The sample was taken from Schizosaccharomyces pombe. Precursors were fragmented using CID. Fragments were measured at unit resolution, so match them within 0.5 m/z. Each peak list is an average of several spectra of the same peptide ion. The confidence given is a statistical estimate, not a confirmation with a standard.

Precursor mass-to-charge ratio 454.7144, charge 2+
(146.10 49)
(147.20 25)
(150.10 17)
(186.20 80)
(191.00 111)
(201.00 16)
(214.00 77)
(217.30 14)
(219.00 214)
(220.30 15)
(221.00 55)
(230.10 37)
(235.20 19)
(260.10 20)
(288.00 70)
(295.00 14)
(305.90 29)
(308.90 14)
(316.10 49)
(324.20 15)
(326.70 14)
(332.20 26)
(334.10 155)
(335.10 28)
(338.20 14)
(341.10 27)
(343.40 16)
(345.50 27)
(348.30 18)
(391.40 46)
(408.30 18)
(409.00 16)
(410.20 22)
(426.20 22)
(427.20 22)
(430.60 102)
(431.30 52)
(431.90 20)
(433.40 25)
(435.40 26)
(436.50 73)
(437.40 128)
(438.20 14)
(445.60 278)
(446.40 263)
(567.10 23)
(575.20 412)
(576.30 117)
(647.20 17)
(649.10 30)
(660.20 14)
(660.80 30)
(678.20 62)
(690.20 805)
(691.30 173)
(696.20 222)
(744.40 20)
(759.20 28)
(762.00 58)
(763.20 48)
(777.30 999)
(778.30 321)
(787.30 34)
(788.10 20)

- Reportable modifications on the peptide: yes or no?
  Modifications to report: none.

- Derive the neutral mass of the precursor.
  907.414 Da, found by subtracting 1.00728 from the m/z and multiplying the difference by 2.

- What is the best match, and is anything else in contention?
  MSDPSMIK 99%

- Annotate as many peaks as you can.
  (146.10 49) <?>
(147.20 25) <?>
(150.10 17) <?>
(186.20 80) <?>
(191.00 111) <a2>
(201.00 16) <?>
(214.00 77) <?>
(217.30 14) <?>
(219.00 214) <b2>
(220.30 15) <?>
(221.00 55) <?>
(230.10 37) <?>
(235.20 19) <?>
(260.10 20) <?>
(288.00 70) <?>
(295.00 14) <?>
(305.90 29) <a3>
(308.90 14) <?>
(316.10 49) <b3-H2O>
(324.20 15) <?>
(326.70 14) <?>
(332.20 26) <?>
(334.10 155) <b3>
(335.10 28) <?>
(338.20 14) <?>
(341.10 27) <?>
(343.40 16) <?>
(345.50 27) <?>
(348.30 18) <?>
(391.40 46) <?>
(408.30 18) <?>
(409.00 16) <?>
(410.20 22) <?>
(426.20 22) <?>
(427.20 22) <?>
(430.60 102) <?>
(431.30 52) <?>
(431.90 20) <?>
(433.40 25) <?>
(435.40 26) <?>
(436.50 73) <?>
(437.40 128) <?>
(438.20 14) <?>
(445.60 278) <p-H2O^2+>
(446.40 263) <?>
(567.10 23) <?>
(575.20 412) <y5>
(576.30 117) <y5 iso1>
(647.20 17) <?>
(649.10 30) <b6>
(660.20 14) <?>
(660.80 30) <?>
(678.20 62) <?>
(690.20 805) <y6>
(691.30 173) <y6 iso1>
(696.20 222) <?>
(744.40 20) <?>
(759.20 28) <y7-H2O>
(762.00 58) <?>
(763.20 48) <?>
(777.30 999) <y7>
(778.30 321) <y7 iso1>
(787.30 34) <?>
(788.10 20) <?>